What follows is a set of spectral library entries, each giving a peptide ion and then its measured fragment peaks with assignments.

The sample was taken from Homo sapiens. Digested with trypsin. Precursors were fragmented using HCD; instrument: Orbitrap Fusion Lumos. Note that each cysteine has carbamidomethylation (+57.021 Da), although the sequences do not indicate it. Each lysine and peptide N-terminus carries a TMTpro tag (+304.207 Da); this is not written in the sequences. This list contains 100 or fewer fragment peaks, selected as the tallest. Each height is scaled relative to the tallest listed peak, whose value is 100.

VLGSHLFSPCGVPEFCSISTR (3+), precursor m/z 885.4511
110.071(27.7) (imm H)
120.081(3.2) (imm F)
136.076(2.4)
159.091(2.1)
169.133(2.0)
175.119(4.7) (y1)
178.405(100.0)
178.412(25.0)
199.107(2.7)
199.783(2.5)
227.102(2.2)
230.095(2.1)
230.170(4.9)
258.091(5.8)
305.214(5.1) (whole tag)
315.112(7.9) (internal PCG)
376.288(2.8) (a1)
376.740(2.7)
385.746(21.0)
386.185(5.2)
388.287(2.3)
390.738(11.1) (b5-H2O++)
399.743(47.1) (b5++)
402.144(2.0) (internal SPCG)
404.283(6.5) (b1)
414.180(5.7) (internal PCGV)
442.287(2.8)
451.320(15.5)
456.285(15.9) (b6++)
473.219(2.4)
516.325(2.3)
517.367(3.1) (b2)
522.358(2.7)
529.819(2.9) (b7++)
530.321(3.9)
530.821(4.0)
548.278(2.8)
549.259(3.0)
563.314(2.5) (y5)
564.329(7.2) (b8-H2O++)
572.373(2.7)
573.335(4.7) (b8++)
573.837(10.4)
574.388(5.6) (b3)
589.329(2.4)
589.828(4.7)
598.386(2.3)
633.425(3.2) (a4)
643.409(5.3) (b4-H2O)
661.420(30.1) (b4)
672.441(3.1)
731.390(2.7)
731.894(2.9)
742.478(5.2)
766.426(4.2)
770.484(3.9) (a5)
798.479(11.6) (b5)
870.414(3.6) (y7)
871.416(5.4)
910.568(4.3)
911.565(7.2) (b6)
916.465(2.2)
929.447(2.3)
929.503(2.1)
999.455(2.6) (y8)
1010.999(2.2)
1058.637(2.5) (b7)
1059.634(3.4)
1068.998(2.1)
1079.487(2.1) (y9-NH3)
1081.572(2.3)
1085.584(2.1)
1096.508(32.0) (y9)
1097.511(41.0) (y9 M+1)
1097.601(2.0)
1127.653(2.2) (b8-H2O)
1129.661(2.0)
1145.676(2.5)
1146.666(2.5)
1152.605(2.2)
1177.646(3.3)
1240.574(3.2)
1248.077(3.1)
1248.572(5.5)
1250.578(8.2)
1253.600(6.5)
1413.629(3.1)
1414.638(3.8)
1509.677(2.9) (y13)
1510.683(14.1)
1511.687(19.8)
1597.717(7.1)
1598.715(10.9)
1744.772(3.3)
1745.787(6.8)
1821.664(3.3)
1821.870(4.7)
1887.369(2.5)
1888.590(3.7)
1888.811(2.4)
Conf.: very high, 99%

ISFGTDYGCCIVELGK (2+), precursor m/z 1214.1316
136.075(1.9) (imm Y)
147.302(1.5)
151.618(1.7)
173.149(2.4)
178.403(37.7)
178.410(100.0)
199.786(2.2)
220.121(1.8)
227.004(1.5)
230.169(18.5)
232.176(4.9)
233.180(6.7)
245.475(1.8)
287.187(1.5)
302.257(1.5)
304.230(2.3)
305.214(24.2) (whole tag)
312.635(1.5)
313.411(1.7)
360.137(1.8)
388.287(4.2)
390.303(32.5) (a1)
418.298(67.9) (b1)
451.319(29.2) (y1)
454.245(2.4)
487.319(2.3) (b2-H2O)
490.191(2.3)
491.174(2.4) (internal GCCI)
505.330(25.3) (b2)
507.338(5.0)
508.341(66.7) (y2)
521.307(1.8)
544.782(3.1)
573.293(2.9)
606.442(1.8)
620.422(2.7)
621.425(44.2) (y3)
622.388(2.6)
624.402(7.8) (a3)
634.387(6.3) (b3-H2O)
642.317(2.1)
642.422(2.0)
652.398(18.2) (b3)
709.419(12.6) (b4)
723.755(1.7)
732.458(7.2) (y4-H2O)
737.540(1.6)
750.467(49.8) (y4)
782.469(2.9) (a5)
792.455(1.9) (b5-H2O)
810.467(11.0) (b5)
818.313(2.2)
833.411(2.0)
848.537(2.3)
849.536(36.7) (y5)
859.523(1.9)
907.482(2.6) (b6-H2O)
925.494(60.8) (b6)
929.414(2.9)
949.594(1.8)
962.619(13.6) (y6)
966.409(4.2)
972.723(1.8)
1048.351(2.4)
1060.559(3.8) (a7)
1088.557(20.0) (b7)
1122.650(10.7) (y7)
1143.424(3.0)
1145.579(11.1) (b8)
1155.446(2.1)
1173.465(2.2)
1179.577(1.9)
1205.128(11.3) (p-H2O++)
1277.617(5.5) (a9)
1282.683(4.8) (y8)
1305.610(10.3) (b9)
1339.703(17.3) (y9)
1341.624(2.0)
1346.649(2.2)
1374.630(7.6)
1437.651(4.8) (a10)
1447.631(2.3) (b10-H2O)
1465.643(16.8) (b10)
1485.486(1.8)
1487.722(2.3)
1502.768(21.0) (y10)
1550.731(6.4) (a11)
1578.725(14.5) (b11)
1617.792(6.1) (y11)
1618.753(1.7)
1649.794(2.2) (a12)
1677.792(10.7) (b12)
1718.842(2.9) (y12)
1775.865(4.9) (y13)
1806.833(10.0) (b13)
1821.713(7.7)
1889.878(3.6)
1890.061(2.5)
1890.284(2.6)
1919.911(3.1) (b14)
Conf.: very high, 99%

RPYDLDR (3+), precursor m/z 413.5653
112.087(9.6) (imm R-NH3)
114.103(1.9)
115.052(1.9)
115.087(10.6)
116.071(7.9)
120.069(2.1)
136.076(3.4) (imm Y)
140.082(3.4)
157.108(4.6) (y1-H2O)
158.056(4.5)
158.092(16.3) (y1-NH3)
175.119(100.0) (y1)
178.405(19.7)
178.411(7.4)
201.123(6.7) (internal DL-CO)
212.103(2.5)
215.126(3.5)
229.118(3.4) (internal DL)
231.161(9.2) (b1++)
233.128(17.8) (internal PY-CO)
255.109(3.6)
261.123(3.9) (internal PY)
271.175(4.4) (b2-NH3++)
273.119(15.1) (y2-NH3)
279.097(2.1) (internal YD)
283.153(2.9)
289.173(2.7)
290.146(6.2) (y2)
290.170(2.0)
299.182(1.7)
300.179(5.7)
301.177(3.1)
304.230(3.2)
305.214(5.4) (whole tag)
306.199(2.4)
307.197(4.3)
317.698(2.0)
322.241(5.5)
324.203(1.6)
338.708(1.8)
344.145(1.7) (internal DLD)
347.222(3.0)
361.220(1.9) (b3++)
376.150(24.8) (internal PYD)
382.740(5.4)
386.203(4.1) (y3-NH3)
389.690(5.1) (y6++)
393.882(3.4)
403.230(56.7) (y3)
416.294(3.3)
418.733(26.3) (b4++)
419.294(3.7)
444.289(36.5)
459.227(3.5)
461.239(2.4)
475.276(2.0) (b5++)
489.234(3.9) (internal PYDL)
501.230(4.4) (y4-NH3)
515.224(1.7)
518.256(26.4) (y4)
530.763(5.3)
531.264(5.6)
532.789(5.3) (b6++)
533.270(2.5)
533.772(5.3)
538.777(3.2)
539.276(12.1)
539.776(14.8)
541.785(9.7)
542.285(12.1)
604.260(6.5) (internal PYDLD)
658.296(2.1)
663.310(1.8) (y5-H2O)
674.324(2.3)
675.322(6.8)
676.321(9.2)
679.331(3.9)
680.334(4.6)
681.320(19.9) (y5)
682.334(5.2)
703.316(2.4)
704.317(2.5)
707.326(1.9)
708.329(2.3)
710.336(2.1)
718.339(1.6)
743.334(1.7)
760.360(4.4) (y6-H2O)
761.347(5.4) (y6-NH3)
778.371(78.6) (y6)
819.431(2.9) (b4-NH3)
837.464(1.8)
903.432(4.2)
904.432(6.0)
907.441(3.5)
908.445(3.9)
909.449(4.6)
921.445(2.7)
922.446(2.7)
927.463(2.2)
Conf.: very high, 99%

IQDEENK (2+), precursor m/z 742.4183
147.632(3.1)
147.743(3.0)
173.149(4.0)
178.404(66.5)
178.410(86.7)
179.169(6.2)
199.785(3.7)
230.162(3.0)
230.170(41.6)
232.176(9.8)
233.180(19.6)
248.193(2.9)
304.230(3.0)
305.214(50.6) (whole tag)
348.256(3.3)
388.288(22.8)
390.303(34.1) (a1)
418.298(66.0) (b1)
420.241(25.0)
434.256(3.2)
451.319(44.6) (y1)
518.362(4.2) (a2)
546.357(27.2) (b2)
548.337(5.3) (y2-NH3)
565.363(33.0) (y2)
579.376(3.5)
580.361(2.9)
661.384(60.5) (b3)
691.413(4.1)
694.405(20.7) (y3)
707.436(9.8)
710.383(10.7)
719.907(5.0)
733.412(11.9) (p-H2O++)
733.905(15.7) (p-NH3++)
762.430(7.7) (a4)
776.409(5.7)
777.414(11.5)
790.426(28.6) (b4)
805.438(11.4) (y4-H2O)
823.449(43.3) (y4)
891.473(7.8) (a5)
903.468(3.1)
904.471(3.1)
905.466(3.9)
911.415(3.6)
919.469(33.7) (b5)
929.460(3.0)
936.553(2.8)
938.474(27.0) (y5)
1005.519(6.8) (a6)
1018.484(3.6)
1024.503(3.1)
1032.417(2.7)
1033.513(26.6) (b6)
1034.499(10.5)
1048.522(9.6) (y6-H2O)
1049.508(18.1) (y6-NH3)
1051.524(19.1)
1063.606(8.1)
1064.608(26.8)
1066.533(40.4) (y6)
1090.514(3.3)
1099.541(3.4)
1163.551(5.4)
1179.525(3.4)
1179.623(25.9)
1234.634(4.5)
1250.654(2.8)
1251.658(10.5)
1254.664(17.7)
1258.672(5.2)
1259.628(3.6)
1262.632(3.0)
1264.634(4.0)
1292.671(3.0)
1293.670(4.2)
1294.667(5.4)
1298.685(3.7)
1304.680(6.8)
1305.671(18.4)
1308.689(7.3)
1309.682(11.1)
1310.689(13.1)
1311.687(19.6)
1321.596(3.7)
1321.700(32.8)
1322.598(5.5)
1322.694(81.9)
1323.593(9.1)
1323.691(100.0)
1325.604(2.9)
1326.599(4.5)
1326.701(63.2)
1327.612(6.2)
1327.706(65.4)
1328.708(99.9)
1329.610(6.4)
1350.698(4.0)
1351.689(4.8)
Conf.: very high, 99%

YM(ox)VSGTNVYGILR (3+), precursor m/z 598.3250
149.543(100.0)
175.118(1.0) (y1)
178.408(6.5)
458.307(1.6) (y4)
468.277(4.1) (b1)
615.313(3.1) (b2)
621.371(4.2) (y5)
714.382(1.5) (b3)
834.482(1.5) (y7)
992.551(1.5) (y9)
Conf.: high, 90%

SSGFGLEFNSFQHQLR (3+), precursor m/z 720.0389
110.071(4.3) (imm H)
120.081(51.1) (imm F)
143.118(6.1) (internal GL-CO)
158.092(1.4) (y1-NH3)
171.113(1.6) (internal GL)
175.119(13.0) (y1)
178.405(24.2)
178.412(9.0)
202.082(1.9) (internal NS)
207.113(3.1)
217.097(1.9)
230.170(1.8)
231.113(3.7)
243.134(2.1) (internal LE)
249.098(2.1)
249.123(2.8)
262.119(4.0) (internal FN)
266.125(4.2) (internal QH)
277.164(5.2) (y4++)
288.203(10.3) (y2)
305.214(2.2) (whole tag)
331.140(1.8) (internal FNS-H2O)
332.188(2.2)
332.680(2.6) (y5-NH3++)
349.150(3.8) (internal FNS)
356.701(3.5)
370.699(9.8)
373.151(2.0)
381.224(1.4)
392.247(5.9) (b1)
399.235(2.1) (y3-NH3)
416.262(11.8) (y3)
427.241(3.1)
442.172(1.7)
451.320(1.5)
458.244(4.8) (y7++)
460.183(1.5)
461.268(1.7) (b2-H2O)
479.279(4.0) (b2)
482.756(1.5)
491.762(2.4)
498.740(1.5)
506.752(1.4) (y8-NH3++)
515.265(1.8) (y8++)
518.289(2.3) (b3-H2O)
536.300(32.0) (b3)
553.321(25.4) (y4)
580.288(1.8) (y9-NH3++)
588.798(2.7) (y9++)
589.300(3.2) (y9++ M+1)
628.284(1.5)
655.374(8.1) (a4)
664.353(4.1) (y5-NH3)
665.835(1.6)
681.379(19.7) (y5)
683.370(19.8) (b4)
712.396(2.0) (a5)
714.368(1.6) (p-NH3+++)
714.697(2.3) (p-NH3+++ M+1)
729.440(1.4)
730.443(2.1)
739.388(3.2)
740.390(100.0) (b5)
742.325(1.6)
761.336(1.7)
811.420(1.4) (y6-NH3)
825.479(8.2) (a6)
828.447(17.8) (y6)
843.526(2.5)
853.474(28.1) (b6)
897.467(1.6) (y7-H2O)
898.456(2.8) (y7-NH3)
915.479(25.2) (y7)
954.523(4.2) (a7)
982.516(35.3) (b7)
995.471(1.9)
999.485(1.4)
1002.491(1.4)
1012.497(8.6) (y8-NH3)
1029.522(32.4) (y8)
1040.490(4.7)
1101.590(1.8) (a8)
1129.585(3.8) (b8)
1159.565(5.7) (y9-NH3)
1160.568(5.9) (y9-NH3 M+1)
1176.589(24.1) (y9)
1177.593(25.6) (y9 M+1)
1187.559(2.1)
1244.632(1.8)
1270.597(1.6)
1271.595(2.1)
1287.623(2.7) (y10-H2O)
1288.614(6.6) (y10-NH3)
1305.633(14.1) (y10)
1313.654(1.6)
1419.718(1.8)
1459.722(1.7) (b11-H2O)
1475.739(2.7) (y12)
1476.740(3.5) (y12 M+1)
1821.759(1.8)
Conf.: very high, 99%